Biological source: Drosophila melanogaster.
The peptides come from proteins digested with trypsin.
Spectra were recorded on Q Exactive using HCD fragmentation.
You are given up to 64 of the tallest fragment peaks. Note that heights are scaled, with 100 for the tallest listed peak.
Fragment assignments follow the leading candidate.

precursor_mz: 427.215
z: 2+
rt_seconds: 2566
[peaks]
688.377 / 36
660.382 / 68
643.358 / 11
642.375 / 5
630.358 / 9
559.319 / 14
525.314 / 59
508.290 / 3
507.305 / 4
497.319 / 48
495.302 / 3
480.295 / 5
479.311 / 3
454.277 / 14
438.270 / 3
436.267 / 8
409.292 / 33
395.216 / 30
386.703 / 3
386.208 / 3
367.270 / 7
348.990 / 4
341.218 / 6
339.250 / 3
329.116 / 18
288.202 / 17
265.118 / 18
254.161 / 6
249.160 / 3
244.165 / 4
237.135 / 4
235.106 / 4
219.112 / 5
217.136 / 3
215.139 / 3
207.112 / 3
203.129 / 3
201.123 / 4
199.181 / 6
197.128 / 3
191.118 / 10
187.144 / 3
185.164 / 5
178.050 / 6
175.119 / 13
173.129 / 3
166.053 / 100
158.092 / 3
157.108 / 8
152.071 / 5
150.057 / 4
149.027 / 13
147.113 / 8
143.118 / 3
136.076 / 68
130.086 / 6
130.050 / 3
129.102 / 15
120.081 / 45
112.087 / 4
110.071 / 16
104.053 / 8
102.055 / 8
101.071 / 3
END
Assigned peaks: y1 (166.053); y2 (329.116); b2 (254.161); b4 (454.277); b5 (525.314); b6 (688.377); y1-CH4SO (102.055); y2-CH4SO (265.118); b2-NH3 (237.135); b4-H2O (436.267); b5-H2O (507.305); b5-NH3 (508.290); a3 (339.250); a5 (497.319); a6 (660.382); p-CH4SO++ (395.216); immonium M (104.053); immonium R-NH3 (112.087); immonium Y (136.076)
Sequences that fit:
1) RPLSAYM[Oxidation] - 0.95
Modifications: oxidation on M7
Chemical formula: C37H60N10O11S
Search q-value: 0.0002
Specificity: one end was not made by the enzyme
Stretches of unproven order: R1-P2, L3-S4